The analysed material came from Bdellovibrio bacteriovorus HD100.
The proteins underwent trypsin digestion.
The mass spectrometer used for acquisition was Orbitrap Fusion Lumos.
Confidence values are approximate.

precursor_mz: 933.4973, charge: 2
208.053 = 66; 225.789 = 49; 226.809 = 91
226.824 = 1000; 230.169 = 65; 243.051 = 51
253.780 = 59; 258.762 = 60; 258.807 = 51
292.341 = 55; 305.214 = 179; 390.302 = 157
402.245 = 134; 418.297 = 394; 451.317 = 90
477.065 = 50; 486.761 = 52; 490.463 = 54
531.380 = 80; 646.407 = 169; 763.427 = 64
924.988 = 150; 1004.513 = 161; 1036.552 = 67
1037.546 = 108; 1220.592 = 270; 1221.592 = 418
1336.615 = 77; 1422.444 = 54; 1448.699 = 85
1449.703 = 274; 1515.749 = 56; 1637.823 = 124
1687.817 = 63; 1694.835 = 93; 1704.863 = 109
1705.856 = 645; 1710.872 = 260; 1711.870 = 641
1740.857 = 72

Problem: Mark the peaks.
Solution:
b1 418.30
y10 1220.59
whole tag 305.21
b3 646.41
y8 1004.51
a1 390.30
parent-NH3++ 924.99
y3 402.25
y12 1448.70
b2 531.38
b7 1036.55

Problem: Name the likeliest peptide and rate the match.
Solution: [TMTpro]-ILDSESSWIELNR, 99%

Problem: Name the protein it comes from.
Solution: Uncharacterized protein (Bd1797, Q6MM47), residues 391 to 403.